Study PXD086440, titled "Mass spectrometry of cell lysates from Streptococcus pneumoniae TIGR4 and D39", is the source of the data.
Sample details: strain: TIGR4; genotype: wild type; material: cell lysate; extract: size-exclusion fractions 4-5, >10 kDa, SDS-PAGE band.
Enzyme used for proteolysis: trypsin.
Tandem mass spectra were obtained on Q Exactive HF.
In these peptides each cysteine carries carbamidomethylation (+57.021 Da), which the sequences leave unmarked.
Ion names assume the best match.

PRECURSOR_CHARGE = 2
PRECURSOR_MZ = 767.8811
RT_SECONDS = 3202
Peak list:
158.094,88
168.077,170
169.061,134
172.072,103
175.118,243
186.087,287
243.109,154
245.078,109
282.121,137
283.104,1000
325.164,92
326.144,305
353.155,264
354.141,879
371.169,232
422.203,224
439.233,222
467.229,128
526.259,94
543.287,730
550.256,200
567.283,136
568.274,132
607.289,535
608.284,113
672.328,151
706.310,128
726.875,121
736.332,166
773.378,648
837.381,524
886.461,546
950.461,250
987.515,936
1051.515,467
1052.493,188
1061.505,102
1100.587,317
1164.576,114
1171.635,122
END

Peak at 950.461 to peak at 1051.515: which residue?
Subtraction gives 101.054, which matches the residue mass of threonine (T) (101.048).

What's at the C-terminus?
R (arginine).

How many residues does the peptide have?
14 amino acid residues.

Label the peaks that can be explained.
175.118 (y1 +R), 607.289 (y5), 736.332 (y6 +E), 837.381 (y7 +T), 950.461 (y8 +I), 1051.515 (y9 +T), 526.259 (y9^2), 186.087 (b2 +QG), 371.169 (b4 +NA), 543.287 (y5-64), 672.328 (y6-64), 773.378 (y7-64), 886.461 (y8-64), 987.515 (y9-64), 1171.635 (y11-64), 168.077 (b2-18), 169.061 (b2-17), 282.121 (b3-18), 283.104 (b3-17), 353.155 (b4-18), 354.141 (b4-17), 467.229 (b5-17), 567.283 (b6-18), 568.274 (b6-17), 158.094 (a2), 172.072 (internal GN), 243.109 (internal GNA)

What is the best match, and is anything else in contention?
#1 QGNALTITEPSM(ox)TR: almost certain, 99%

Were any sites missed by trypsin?
Zero missed sites.